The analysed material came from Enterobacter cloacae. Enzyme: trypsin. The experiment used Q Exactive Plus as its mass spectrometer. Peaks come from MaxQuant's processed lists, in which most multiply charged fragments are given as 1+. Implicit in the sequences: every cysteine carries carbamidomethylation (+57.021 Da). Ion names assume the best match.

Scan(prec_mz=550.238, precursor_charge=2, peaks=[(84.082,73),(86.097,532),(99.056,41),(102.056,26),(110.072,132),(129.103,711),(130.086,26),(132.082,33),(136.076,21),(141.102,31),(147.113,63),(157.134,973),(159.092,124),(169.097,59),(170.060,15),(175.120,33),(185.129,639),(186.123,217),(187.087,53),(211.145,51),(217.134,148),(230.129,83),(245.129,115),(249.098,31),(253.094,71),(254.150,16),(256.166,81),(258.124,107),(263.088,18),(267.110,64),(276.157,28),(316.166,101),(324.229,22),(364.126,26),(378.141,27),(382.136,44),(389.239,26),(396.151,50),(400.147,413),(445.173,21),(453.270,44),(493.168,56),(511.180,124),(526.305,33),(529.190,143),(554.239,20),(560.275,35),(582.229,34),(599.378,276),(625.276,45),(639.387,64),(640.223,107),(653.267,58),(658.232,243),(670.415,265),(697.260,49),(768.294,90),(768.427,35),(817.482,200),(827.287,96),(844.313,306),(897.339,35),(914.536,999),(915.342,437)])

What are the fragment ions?
263.09	y2 +DE
400.15	y3 +H
529.19	y4 +E
658.23	y5 +E
844.31	y6 +W
915.34	y7 +A
185.13	b2 +AL
256.17	b3 +A
382.14	y3-H2O
511.18	y4-H2O
640.22	y5-H2O
897.34	y7-H2O
157.13	a2
230.13	AW-CO internal
249.10	EH-H2O internal
253.09	HD internal
258.12	AW internal
267.11	EH internal
378.14	EEH-H2O internal
396.15	EEH internal
445.17	WEE internal
582.23	WEEH internal
86.10	immonium L/I
102.06	immonium E
110.07	immonium H
159.09	immonium W

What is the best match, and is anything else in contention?
ALAWEEHDE [0.99]

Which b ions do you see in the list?
b2 and b3.

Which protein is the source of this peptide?
Glycerol kinase (glpK, A0ABD0BJI0), residues 494 to 502.